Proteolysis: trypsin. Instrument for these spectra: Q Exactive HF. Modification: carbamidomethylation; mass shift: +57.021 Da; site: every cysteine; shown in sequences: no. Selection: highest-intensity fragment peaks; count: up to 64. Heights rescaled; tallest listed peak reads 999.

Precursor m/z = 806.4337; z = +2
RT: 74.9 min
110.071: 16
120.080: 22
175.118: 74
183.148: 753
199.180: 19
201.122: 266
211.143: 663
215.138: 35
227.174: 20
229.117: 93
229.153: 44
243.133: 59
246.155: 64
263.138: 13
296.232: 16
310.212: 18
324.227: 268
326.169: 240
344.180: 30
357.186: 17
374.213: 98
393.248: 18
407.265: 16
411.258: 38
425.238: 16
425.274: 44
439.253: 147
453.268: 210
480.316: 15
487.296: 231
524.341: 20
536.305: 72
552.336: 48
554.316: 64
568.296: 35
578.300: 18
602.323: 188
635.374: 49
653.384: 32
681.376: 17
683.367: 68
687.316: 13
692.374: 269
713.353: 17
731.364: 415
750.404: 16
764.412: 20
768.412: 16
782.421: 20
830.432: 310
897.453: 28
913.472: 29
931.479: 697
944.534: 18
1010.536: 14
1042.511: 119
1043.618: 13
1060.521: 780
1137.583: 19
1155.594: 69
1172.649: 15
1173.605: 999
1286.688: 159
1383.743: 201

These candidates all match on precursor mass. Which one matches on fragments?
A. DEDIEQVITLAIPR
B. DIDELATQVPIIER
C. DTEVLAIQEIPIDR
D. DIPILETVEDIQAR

D (DIPILETVEDIQAR). How many b and y ions match? 1 for A, 4 for B, 1 for C and 20 for D.

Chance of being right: 0.99
Fragment assignments: 1173.605: y10, 1060.521: y9, 183.148: IP-CO internal, 931.479: y8, 211.143: IP internal, 731.364: y6, 830.432: y7, 692.374: y12(2+), 324.227: IPI internal, 201.122: a2, 326.169: b3, 487.296: y4, 453.268: PILE internal, 1383.743: y12, 602.323: y5, 1286.688: y11, 439.253: b4, 1042.511: y9-H2O, 374.213: y3, 229.117: b2, 175.118: y1, 1155.594: y10-H2O, 683.367: y12-H2O(2+), 246.155: y2, 554.316: PILET internal, 243.133: LE internal, 552.336: b5, 411.258: a4, 215.138: LE-CO internal, 653.384: a6, 344.180: LET internal, 913.472: y8-H2O, 524.341: a5, 227.174: IL internal, 782.421: b7, 764.412: b7-H2O, 199.180: IL-CO internal, 578.300: y10-H2O(2+), 713.353: y6-H2O, 357.186: y3-NH3, 681.376: b6, 1010.536: b9